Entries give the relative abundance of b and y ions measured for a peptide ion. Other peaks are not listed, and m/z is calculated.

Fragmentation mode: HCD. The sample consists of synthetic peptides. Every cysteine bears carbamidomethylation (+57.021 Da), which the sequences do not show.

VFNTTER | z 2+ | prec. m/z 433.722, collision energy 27
(767.368,31) <y6>
(620.300,100) <y5>
(506.257,19) <y4>
(405.209,7) <y3>
(384.188,3) <y6++>
(361.187,2) <b3>
(304.162,2) <y2>
(247.144,17) <b2>
(175.119,5) <y1>

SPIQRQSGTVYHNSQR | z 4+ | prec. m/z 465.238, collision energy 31
(1054.564,3) <b10>
(903.443,6) <y7>
(804.375,28) <y6>
(780.885,5) <y13++>
(716.856,1) <y12++>
(641.311,48) <y5>
(590.971,28) <y15+++>
(574.776,5) <y10++>
(558.620,100) <y14+++>
(531.260,6) <y9++>
(520.926,69) <y13+++>
(504.252,71) <y4>
(502.749,2) <y8++>
(478.240,11) <y12+++>
(452.225,7) <y7++>
(426.235,4) <b4>
(402.691,21) <y6++>
(390.210,20) <y3>
(355.701,4) <b6++>
(321.159,36) <y5++>
(303.178,3) <y2>
(298.176,1) <b3>
(185.092,16) <b2>
(175.119,8) <y1>

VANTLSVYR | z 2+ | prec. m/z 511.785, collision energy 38
(923.495,33) <y8>
(852.457,53) <y7>
(738.414,31) <y6>
(637.367,49) <y5>
(524.283,100) <y4>
(437.251,17) <y3>
(386.203,5) <b4>
(338.182,22) <y2>
(285.156,13) <b3>
(175.119,43) <y1>
(171.113,54) <b2>

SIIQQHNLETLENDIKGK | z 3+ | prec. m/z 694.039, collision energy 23
(1164.601,7) <b10>
(1146.600,13) <y10>
(1063.553,13) <b9>
(1017.557,22) <y9>
(940.497,100) <y16++>
(934.510,8) <b8>
(916.510,14) <y8>
(883.955,61) <y15++>
(874.944,16) <b15++>
(821.426,4) <b7>
(819.926,24) <y14++>
(818.402,12) <b14++>
(803.426,43) <y7>
(755.897,38) <y13++>
(703.867,11) <b12++>
(687.367,12) <y12++>
(674.383,27) <y6>
(639.346,4) <b11++>
(630.346,11) <y11++>
(582.804,24) <b10++>
(573.804,27) <y10++>
(570.325,3) <b5>
(560.340,4) <y5>
(532.280,15) <b9++>
(509.282,26) <y9++>
(467.759,12) <b8++>
(458.759,10) <y8++>
(445.313,11) <y4>
(442.266,3) <b4>
(411.217,2) <b7++>
(402.217,4) <y7++>
(337.695,8) <y6++>
(332.229,9) <y3>
(314.207,16) <b3>
(204.134,20) <y2>
(201.123,55) <b2>
(147.113,3) <y1>